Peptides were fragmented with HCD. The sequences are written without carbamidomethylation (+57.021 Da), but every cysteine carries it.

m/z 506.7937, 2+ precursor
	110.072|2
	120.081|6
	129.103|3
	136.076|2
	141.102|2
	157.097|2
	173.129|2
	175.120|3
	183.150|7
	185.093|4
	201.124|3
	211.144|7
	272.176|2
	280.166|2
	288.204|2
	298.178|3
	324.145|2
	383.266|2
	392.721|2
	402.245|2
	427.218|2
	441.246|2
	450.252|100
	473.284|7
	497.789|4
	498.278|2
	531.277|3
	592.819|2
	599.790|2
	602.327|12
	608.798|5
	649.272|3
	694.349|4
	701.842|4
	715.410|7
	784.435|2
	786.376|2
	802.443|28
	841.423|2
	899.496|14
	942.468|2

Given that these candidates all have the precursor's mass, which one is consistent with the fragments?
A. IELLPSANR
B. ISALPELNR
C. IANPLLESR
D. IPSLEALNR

Answer: D

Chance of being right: 98%
Marked peaks: y(1) at 175.120 | y(3) at 402.245 | y(4) at 473.284 | y(5) at 602.327 | y(6) at 715.410 | y(7) at 802.443 | y(8) at 899.496 | y(8)++ at 450.252 | b(2) at 211.144 | b(3) at 298.178 | y(7)-H2O at 784.435 | y(7)-H2O++ at 392.721 | y(8)-H2O++ at 441.246 | b(3)-H2O at 280.166 | a(2) at 183.150 | prec-H2O++ at 497.789 | prec-NH3++ at 498.278 | internal PS-CO at 157.097 | internal SL-CO at 173.129 | internal PS at 185.093 | internal SL at 201.124 | internal PSLE at 427.218